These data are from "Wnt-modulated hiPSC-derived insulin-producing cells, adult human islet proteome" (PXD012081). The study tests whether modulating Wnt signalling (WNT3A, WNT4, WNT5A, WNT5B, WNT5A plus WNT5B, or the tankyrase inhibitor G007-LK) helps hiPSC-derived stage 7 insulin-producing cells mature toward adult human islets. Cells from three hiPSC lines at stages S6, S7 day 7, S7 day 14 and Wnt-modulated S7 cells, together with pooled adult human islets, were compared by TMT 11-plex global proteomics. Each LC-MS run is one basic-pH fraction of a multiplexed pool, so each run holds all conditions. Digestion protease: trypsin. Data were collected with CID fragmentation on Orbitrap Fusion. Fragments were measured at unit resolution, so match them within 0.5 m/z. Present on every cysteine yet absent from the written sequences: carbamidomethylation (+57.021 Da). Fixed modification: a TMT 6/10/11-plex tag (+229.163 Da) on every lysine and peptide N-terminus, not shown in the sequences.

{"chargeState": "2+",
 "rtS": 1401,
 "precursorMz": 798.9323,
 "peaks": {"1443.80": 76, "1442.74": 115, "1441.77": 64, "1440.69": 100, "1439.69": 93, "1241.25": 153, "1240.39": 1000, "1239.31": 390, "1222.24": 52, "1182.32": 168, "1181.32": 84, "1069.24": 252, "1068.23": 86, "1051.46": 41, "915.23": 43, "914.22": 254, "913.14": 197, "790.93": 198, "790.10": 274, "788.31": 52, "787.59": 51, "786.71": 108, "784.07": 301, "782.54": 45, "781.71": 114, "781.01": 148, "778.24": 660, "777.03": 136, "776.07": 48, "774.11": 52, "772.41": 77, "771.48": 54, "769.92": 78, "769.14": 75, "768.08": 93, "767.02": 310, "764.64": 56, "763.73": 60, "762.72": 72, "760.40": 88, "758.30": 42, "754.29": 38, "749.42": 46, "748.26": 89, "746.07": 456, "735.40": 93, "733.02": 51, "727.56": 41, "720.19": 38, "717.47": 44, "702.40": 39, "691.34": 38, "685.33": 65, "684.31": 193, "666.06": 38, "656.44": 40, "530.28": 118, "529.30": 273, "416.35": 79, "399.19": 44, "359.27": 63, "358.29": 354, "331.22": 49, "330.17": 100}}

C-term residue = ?
It is arginine (R).

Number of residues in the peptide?
13 amino acid residues.

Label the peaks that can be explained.
* 416.35 = y4
* 529.30 = y5
* 913.14 = y9
* 1239.31 = y12
* 358.29 = b1
* 684.31 = b4
* 1181.32 = b9
* 399.19 = y4-NH3
* 1051.46 = b8-NH3
* 330.17 = a1
* 656.44 = a4
* 790.10 = p-H2O++
* 359.27 = b1 iso1
* 530.28 = y5 iso1
* 685.33 = b4 iso1

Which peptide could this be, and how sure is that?
1. QPTQPASELPSGR: 99%

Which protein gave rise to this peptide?
Leucine-zipper-like transcriptional regulator 1 (LZTR1, Q8N653), residues 376 to 388.

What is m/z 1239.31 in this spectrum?
At m/z 1239.31 the ion is y12, which denotes the last 12 residues (PTQPASELPSGR), charge 1+.